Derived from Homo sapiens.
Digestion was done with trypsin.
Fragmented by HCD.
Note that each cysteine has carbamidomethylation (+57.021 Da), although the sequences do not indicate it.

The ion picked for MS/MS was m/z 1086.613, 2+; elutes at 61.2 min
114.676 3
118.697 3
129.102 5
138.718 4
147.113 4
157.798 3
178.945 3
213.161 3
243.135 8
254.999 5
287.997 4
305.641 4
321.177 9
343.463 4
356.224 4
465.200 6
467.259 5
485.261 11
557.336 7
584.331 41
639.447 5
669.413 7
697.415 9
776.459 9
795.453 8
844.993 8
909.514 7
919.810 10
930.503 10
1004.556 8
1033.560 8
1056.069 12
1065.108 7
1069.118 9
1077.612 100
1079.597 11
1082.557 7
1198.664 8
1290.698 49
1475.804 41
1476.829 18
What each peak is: 129.102 = y(1)-H2O, 147.113 = y(1), 213.161 = VI internal, 243.135 = b(2), 321.177 = y(3), 356.224 = b(3), 467.259 = b(4)-H2O, 485.261 = b(4), 584.331 = b(5), 697.415 = b(6), 776.459 = y(8), 1004.556 = b(20)-H2O^2+, 1033.560 = y(10), 1077.612 = precursor-H2O^2+, 1290.698 = y(13), 1475.804 = y(15)
Proposed peptides: {"ELLEVIGKGTVQEAGTLLSSK": "confident, 99%"}
Molecular formula: C95H166N24O33
Theoretical neutral mass: 2171.2049 Da
Matched intensity: 65%
Bond coverage: 10 of 20
Organism: Homo sapiens
Order taken from the database: E1-L2, G7-K8, G9-V11, Q12-E13, A14-L18